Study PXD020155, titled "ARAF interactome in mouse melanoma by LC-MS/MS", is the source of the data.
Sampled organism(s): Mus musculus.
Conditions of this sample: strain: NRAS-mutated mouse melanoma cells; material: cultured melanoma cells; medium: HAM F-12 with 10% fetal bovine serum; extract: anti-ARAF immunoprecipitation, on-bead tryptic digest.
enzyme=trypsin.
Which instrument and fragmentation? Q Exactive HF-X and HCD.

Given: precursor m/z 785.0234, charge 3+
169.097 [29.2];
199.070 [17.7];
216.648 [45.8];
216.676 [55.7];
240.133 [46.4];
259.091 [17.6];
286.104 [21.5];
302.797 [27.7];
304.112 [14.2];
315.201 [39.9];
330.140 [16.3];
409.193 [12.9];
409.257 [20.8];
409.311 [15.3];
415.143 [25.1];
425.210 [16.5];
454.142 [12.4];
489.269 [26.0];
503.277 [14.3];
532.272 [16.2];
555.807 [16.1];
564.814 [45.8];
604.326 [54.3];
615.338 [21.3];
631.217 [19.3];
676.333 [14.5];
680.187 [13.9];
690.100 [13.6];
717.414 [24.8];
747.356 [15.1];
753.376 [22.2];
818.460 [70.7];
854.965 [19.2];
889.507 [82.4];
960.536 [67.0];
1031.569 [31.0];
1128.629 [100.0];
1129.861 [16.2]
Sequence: SSEESESDSGETPAAATLTTSPAK
Confidence in the match: 90%
Chemical formula: C94H153N25O45
Mass error: +1.3 ppm
Matched intensity: 65%
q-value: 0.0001
Peak identities:
169.097 [29.2] (internal PA);
199.070 [17.7] (unknown);
216.648 [45.8] (unknown);
216.676 [55.7] (unknown);
240.133 [46.4] (internal PAA);
259.091 [17.6] (internal EE);
286.104 [21.5] (b3-H2O);
302.797 [27.7] (unknown);
304.112 [14.2] (b3);
315.201 [39.9] (y3);
330.140 [16.3] (unknown);
409.193 [12.9] (unknown);
409.257 [20.8] (unknown);
409.311 [15.3] (unknown);
415.143 [25.1] (b4-H2O);
425.210 [16.5] (unknown);
454.142 [12.4] (unknown);
489.269 [26.0] (unknown);
503.277 [14.3] (y5);
532.272 [16.2] (unknown);
555.807 [16.1] (y12-H2O++);
564.814 [45.8] (y12++);
604.326 [54.3] (y6);
615.338 [21.3] (y13++);
631.217 [19.3] (b6-H2O);
676.333 [14.5] (unknown);
680.187 [13.9] (unknown);
690.100 [13.6] (unknown);
717.414 [24.8] (y7);
747.356 [15.1] (unknown);
753.376 [22.2] (unknown);
818.460 [70.7] (y8);
854.965 [19.2] (unknown);
889.507 [82.4] (y9);
960.536 [67.0] (y10);
1031.569 [31.0] (y11);
1128.629 [100.0] (y12);
1129.861 [16.2] (unknown)